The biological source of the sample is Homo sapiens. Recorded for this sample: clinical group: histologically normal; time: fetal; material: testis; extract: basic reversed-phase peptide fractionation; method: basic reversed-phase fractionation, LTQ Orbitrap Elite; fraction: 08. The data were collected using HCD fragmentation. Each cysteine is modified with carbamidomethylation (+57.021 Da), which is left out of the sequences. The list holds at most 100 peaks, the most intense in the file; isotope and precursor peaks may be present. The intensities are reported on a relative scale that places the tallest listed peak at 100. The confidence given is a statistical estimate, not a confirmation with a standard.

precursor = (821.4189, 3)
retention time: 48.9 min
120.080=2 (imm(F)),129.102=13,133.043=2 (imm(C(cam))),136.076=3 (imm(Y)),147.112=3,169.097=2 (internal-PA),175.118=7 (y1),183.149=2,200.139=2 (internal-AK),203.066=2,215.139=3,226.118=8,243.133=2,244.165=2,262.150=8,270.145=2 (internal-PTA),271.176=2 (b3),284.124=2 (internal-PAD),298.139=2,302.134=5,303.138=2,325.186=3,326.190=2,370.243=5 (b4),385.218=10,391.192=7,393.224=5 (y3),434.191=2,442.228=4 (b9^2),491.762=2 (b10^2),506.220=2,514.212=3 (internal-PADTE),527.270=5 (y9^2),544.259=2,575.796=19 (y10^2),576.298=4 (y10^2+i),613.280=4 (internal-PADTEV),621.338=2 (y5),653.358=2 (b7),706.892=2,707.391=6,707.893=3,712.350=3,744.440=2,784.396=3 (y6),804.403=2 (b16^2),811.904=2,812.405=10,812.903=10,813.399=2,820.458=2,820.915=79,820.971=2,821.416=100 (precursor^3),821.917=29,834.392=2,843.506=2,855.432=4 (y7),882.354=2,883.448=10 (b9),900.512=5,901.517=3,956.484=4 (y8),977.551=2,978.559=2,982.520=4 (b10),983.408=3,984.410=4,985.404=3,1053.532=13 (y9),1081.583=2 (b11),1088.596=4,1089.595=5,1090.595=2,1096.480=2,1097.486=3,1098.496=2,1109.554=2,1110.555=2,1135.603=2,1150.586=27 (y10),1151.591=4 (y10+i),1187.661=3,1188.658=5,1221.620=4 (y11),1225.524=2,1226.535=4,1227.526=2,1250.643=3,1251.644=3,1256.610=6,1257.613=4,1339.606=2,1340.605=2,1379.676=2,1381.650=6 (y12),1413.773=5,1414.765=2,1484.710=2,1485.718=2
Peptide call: AAKVPADTEVVCAPPTAYIDFAR - 0.99
Mods: only the fixed ones; Molecular formula: C110H172N28O34S; Calculated mass: 2461.2311 Da; Precursor mass error: +1.5 ppm; Intensity explained: 44%; Backbone bonds with an ion: 15 of 22; Source protein: Triosephosphate isomerase (TPI1, P60174); Location: 31-53; Organism: Homo sapiens; Measured neutral mass: 2461.235 Da